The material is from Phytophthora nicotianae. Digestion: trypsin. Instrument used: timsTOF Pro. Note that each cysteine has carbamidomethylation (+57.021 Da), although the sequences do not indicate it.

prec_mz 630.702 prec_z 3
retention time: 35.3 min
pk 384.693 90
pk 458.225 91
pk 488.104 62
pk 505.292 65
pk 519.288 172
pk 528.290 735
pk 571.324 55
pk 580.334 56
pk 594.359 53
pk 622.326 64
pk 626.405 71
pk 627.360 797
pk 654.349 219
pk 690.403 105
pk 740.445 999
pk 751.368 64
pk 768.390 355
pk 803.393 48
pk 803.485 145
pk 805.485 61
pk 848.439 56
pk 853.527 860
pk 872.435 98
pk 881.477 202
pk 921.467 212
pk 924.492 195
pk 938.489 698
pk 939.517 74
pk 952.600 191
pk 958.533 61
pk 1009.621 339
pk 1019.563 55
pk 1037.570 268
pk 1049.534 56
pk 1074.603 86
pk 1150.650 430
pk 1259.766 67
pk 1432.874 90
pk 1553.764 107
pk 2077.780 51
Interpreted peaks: y4 at 528.290; y5 +V at 627.360; y6 +I at 740.445; y7 +L at 853.527; y8 +V at 952.600; y9 +G at 1009.621; y13 at 1432.874; b4 at 458.225; b6 +PV at 654.349; b7 +N at 768.390; b8 +I at 881.477; b9 +G at 938.489; b10 +V at 1037.570; b11 +L at 1150.650; b7-NH3 at 751.368; b9-NH3 at 921.467; b10-H2O at 1019.563
Match: LQDTPVNIGVLIVPQQR (prob. 0.99)
Formula: C84H144N24O25
Calculated monoisotopic mass: 1889.0734 Da
Explained intensity: 78%
Observed mass: 1889.084 Da
Residues whose order the peaks leave open: L1-T4, P5-V6, P14-R17